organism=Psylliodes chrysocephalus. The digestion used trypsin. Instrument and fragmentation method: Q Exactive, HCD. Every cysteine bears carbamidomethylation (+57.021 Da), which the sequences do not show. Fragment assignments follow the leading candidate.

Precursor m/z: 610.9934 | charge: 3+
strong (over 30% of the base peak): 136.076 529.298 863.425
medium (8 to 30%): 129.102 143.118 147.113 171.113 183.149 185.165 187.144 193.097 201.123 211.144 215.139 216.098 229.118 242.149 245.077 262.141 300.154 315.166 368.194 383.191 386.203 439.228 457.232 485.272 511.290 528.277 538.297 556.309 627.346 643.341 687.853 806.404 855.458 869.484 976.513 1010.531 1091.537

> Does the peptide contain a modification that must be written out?
No, there is none to report.

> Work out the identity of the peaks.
{"147.113": "y1 +K", "262.141": "y2 +D", "529.298": "y5 +PGI", "643.341": "y6 +N", "806.404": "y7 +Y", "863.425": "y8 +G", "976.513": "y9 +I", "1091.537": "y10 +D", "171.113": "b2 +VA", "386.203": "b4 +SQ", "485.272": "b5 +V", "556.309": "b6 +A", "627.346": "b7 +A", "855.458": "b9 +LD", "129.102": "y1-H2O", "511.290": "y5-H2O", "368.194": "b4-H2O", "538.297": "b6-H2O", "143.118": "a2", "201.123": "internal-LD-CO", "216.098": "internal-SQ", "229.118": "internal-LD", "242.149": "internal-VAA", "300.154": "internal-ALD", "315.166": "internal-SQV", "383.191": "internal-PGID", "136.076": "imm Y"}

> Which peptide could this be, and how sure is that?
VASQVAALDIGYNPGIDK (prob. 99%)

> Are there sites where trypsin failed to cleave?
Count: 0.

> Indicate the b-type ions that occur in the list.
b2, b4, b5, b6, b7 and b9.